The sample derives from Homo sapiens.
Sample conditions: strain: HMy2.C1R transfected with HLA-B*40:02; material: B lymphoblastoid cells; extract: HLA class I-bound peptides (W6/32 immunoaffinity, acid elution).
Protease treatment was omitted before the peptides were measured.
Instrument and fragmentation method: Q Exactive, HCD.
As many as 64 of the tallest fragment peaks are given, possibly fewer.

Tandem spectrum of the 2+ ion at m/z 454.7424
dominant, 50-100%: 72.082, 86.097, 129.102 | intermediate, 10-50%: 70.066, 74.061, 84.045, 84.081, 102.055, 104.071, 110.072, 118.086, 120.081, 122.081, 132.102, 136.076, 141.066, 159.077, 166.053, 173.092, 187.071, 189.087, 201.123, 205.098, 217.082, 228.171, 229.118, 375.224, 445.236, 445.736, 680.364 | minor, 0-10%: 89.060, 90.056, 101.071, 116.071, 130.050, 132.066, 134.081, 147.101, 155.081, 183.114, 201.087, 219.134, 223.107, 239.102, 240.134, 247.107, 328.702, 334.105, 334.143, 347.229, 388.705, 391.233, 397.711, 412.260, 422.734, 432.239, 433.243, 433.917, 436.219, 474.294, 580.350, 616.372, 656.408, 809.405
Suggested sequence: VESM[+15.9949]VKSL
Posterior probability: 0.99
Other candidates: none
Modified residues: oxidation on M4
Error: +2.0 ppm
Backbone bonds with an ion: 5 of 7
From protein: Protein FAM136A (FAM136A, Q96C01)
Residues: 13-20
Species: Homo sapiens
Measured neutral mass: 907.470 Da
Fragment annotation:
* 72.082 = immonium V
* 84.045 = immonium E-18
* 84.081 = immonium K-17
* 86.097 = immonium L/I
* 102.055 = immonium E
* 132.102 = y1
* 201.123 = a2
* 219.134 = y2
* 229.118 = b2
* 334.143 = int SM[+15.9949]V
* 347.229 = y3
* 445.736 = p-18(2+)
* 680.364 = y6
* 809.405 = y7